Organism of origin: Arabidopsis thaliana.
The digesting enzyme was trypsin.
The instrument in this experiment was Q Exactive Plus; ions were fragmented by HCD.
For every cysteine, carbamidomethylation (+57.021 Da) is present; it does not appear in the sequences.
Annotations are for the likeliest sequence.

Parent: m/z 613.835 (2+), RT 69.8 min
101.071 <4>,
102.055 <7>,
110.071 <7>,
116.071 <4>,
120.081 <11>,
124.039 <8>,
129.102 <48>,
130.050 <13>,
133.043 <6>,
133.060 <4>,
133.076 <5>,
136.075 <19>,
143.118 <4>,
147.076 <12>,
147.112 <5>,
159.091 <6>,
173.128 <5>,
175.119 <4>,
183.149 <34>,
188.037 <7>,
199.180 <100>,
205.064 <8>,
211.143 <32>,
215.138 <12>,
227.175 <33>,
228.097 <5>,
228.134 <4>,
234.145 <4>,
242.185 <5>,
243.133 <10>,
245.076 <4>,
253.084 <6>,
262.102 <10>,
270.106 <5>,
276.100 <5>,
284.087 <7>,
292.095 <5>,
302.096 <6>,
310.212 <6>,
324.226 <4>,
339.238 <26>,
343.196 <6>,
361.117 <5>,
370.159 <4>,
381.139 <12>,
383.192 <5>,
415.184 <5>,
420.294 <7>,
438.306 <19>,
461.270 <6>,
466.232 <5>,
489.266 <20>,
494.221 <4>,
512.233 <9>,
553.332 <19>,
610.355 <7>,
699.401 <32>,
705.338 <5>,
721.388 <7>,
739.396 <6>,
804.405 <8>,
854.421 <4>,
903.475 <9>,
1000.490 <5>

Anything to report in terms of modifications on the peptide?
No modification to report.

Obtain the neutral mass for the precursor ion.
1225.655 Da; that is (m/z − 1.00728) times 2.

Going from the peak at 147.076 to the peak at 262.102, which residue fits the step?
Observed difference: 115.026. Matching residue: aspartate (D). Residue mass: 115.027.

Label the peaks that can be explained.
y1 +Q 147.076; y2 +D 262.102; y4 +KV 489.266; y6 +PL 699.401; y9 +EGD 1000.490; b2 +LL 227.175; y1-NH3 130.050; y2-NH3 245.076; y8-NH3 854.421; a2 199.180; int(GDP) 270.106; int(EGD-H2O) 284.087; int(EGD) 302.096; int(PLK) 339.238; int(KVD) 343.196; int(GDPL) 383.192; int(LEGD) 415.184; int(PLKV) 438.306; int(PLKVD) 553.332; Q immonium 101.071; E immonium 102.055

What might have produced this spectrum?
LLEGDPLKVDQ
Probability correct: 99%
Other contenders: nothing close

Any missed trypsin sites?
1 missed, following K8.

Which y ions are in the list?
y1, y2, y4, y6 and y9.

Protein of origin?
ATPase 2, plasma membrane-type (AHA2, P19456), residues 168 to 178; it is shared, with other genes numbering 8.